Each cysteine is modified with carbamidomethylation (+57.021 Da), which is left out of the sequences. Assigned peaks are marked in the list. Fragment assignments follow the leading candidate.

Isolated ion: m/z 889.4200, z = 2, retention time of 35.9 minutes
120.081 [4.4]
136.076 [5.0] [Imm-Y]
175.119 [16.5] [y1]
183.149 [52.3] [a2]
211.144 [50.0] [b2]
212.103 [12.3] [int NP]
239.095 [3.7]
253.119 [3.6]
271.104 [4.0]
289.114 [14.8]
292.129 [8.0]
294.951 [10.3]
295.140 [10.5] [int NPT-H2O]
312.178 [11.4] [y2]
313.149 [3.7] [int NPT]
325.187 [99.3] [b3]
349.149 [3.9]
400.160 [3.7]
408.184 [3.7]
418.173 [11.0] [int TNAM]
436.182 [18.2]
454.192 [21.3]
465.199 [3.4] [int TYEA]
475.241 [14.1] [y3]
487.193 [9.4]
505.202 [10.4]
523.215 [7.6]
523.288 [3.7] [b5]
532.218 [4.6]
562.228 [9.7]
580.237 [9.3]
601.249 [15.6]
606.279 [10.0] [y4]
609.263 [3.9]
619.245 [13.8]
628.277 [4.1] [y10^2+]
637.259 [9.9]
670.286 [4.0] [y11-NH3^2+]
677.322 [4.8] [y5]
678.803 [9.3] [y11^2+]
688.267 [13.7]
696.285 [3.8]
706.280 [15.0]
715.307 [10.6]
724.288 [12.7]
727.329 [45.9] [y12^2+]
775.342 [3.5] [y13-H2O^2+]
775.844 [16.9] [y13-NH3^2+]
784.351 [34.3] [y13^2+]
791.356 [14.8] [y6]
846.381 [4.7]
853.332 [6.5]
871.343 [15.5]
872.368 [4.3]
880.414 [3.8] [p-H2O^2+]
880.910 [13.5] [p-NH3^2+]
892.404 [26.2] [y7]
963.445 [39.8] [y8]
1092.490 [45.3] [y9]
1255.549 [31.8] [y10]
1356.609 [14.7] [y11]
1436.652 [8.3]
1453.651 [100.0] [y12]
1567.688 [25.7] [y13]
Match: PINPTYEATNAMYHR (0.99)
Molecular formula: C78H116N22O24S
Theoretical neutral mass: 1776.8254 Da
Share of listed intensity explained: 72%
Organism: Homo sapiens
Order not fixed by the main ion series: P1-I2

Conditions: Source organism: Homo sapiens. Fragmentation was carried out by HCD.